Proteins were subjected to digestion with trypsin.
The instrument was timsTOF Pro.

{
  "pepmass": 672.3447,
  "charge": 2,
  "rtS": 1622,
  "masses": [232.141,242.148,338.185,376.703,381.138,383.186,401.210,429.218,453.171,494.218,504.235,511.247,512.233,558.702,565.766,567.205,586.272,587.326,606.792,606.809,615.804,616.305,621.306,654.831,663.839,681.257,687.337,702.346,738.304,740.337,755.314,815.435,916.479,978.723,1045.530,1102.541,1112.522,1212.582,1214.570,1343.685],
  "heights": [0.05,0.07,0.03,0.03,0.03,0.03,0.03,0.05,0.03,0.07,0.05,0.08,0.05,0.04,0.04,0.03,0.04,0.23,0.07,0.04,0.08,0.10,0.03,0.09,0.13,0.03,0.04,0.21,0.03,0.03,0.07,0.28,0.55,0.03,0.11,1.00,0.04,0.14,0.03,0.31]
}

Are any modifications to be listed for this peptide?
None.

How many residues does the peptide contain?
It has 12 residues.

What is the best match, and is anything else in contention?
LQGETLDQQVGR 0.99

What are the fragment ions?
1102.541: y(10) | 916.479: y(8) | 1343.685: p | 815.435: y(7) | 587.326: y(5) | 702.346: y(6) | 1212.582: y(11)-H2O | 663.839: p-NH3^2+ | 1045.530: y(9) | 616.305: y(11)^2+ 13C | 615.804: y(11)^2+ | 511.247: b(5)-H2O | 242.148: b(2) | 232.141: y(2) | 512.233: b(5)-NH3 | 606.809: y(11)-H2O^2+ | 740.337: b(7)-NH3

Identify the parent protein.
NPC intracellular cholesterol transporter 1 (NPC1, A0A3Q1NDF8), residues 715 to 726.